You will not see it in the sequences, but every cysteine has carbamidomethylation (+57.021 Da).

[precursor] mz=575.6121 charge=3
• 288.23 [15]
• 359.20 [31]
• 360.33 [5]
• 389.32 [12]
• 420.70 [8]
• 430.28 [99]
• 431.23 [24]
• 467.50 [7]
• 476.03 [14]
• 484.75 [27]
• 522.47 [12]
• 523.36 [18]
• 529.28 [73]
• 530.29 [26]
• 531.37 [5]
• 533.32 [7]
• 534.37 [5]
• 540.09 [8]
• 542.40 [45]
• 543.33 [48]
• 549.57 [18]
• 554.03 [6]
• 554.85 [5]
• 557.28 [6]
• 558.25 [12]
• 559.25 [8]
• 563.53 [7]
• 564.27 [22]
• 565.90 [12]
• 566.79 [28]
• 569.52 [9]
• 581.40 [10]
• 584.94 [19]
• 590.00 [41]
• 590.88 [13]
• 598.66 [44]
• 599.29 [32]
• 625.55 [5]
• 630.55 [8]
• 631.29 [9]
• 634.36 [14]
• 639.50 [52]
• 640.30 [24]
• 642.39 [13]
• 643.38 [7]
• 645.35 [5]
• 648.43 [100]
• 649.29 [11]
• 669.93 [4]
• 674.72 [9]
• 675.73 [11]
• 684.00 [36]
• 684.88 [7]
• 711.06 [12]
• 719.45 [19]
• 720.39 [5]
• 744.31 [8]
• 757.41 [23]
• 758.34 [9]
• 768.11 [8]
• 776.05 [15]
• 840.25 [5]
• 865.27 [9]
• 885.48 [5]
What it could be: {"AEHSDGNEQDLVAALR": 0.99}
Monoisotopic mass: 1723.8125 Da; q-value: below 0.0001; Neutral mass: 1723.814 Da
Identified fragments: 648.43 b12²⁺; 430.28 y4; 529.28 y5; 542.40 b10²⁺; 598.66 b11²⁺; 684.00 b13²⁺; 359.20 y3; 484.75 b9²⁺; 530.29 y5 iso1; 431.23 y4 iso1; 757.41 y7; 719.45 b14²⁺; 776.05 b15²⁺; 288.23 y2; 642.39 y6; 758.34 y7 iso1; 674.72 b13-H2O²⁺; 540.09 b5; 420.70 b8²⁺; 643.38 y6 iso1; 360.33 y3 iso1; 885.48 y8; 840.25 b8

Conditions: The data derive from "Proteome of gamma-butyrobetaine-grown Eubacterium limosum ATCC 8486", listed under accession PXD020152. Derived from Eubacterium limosum. Recorded for this sample: strain: ATCC 8486; genome: CP019962.1; material: cells; treatment: gamma-butyrobetaine as growth substrate; dose: 50 mM; medium: defined anaerobic low salt medium. Enzymatic digestion was performed using trypsin. The instrument in this experiment was Orbitrap Fusion. Fragment masses are of low resolution, good to about 0.5 m/z.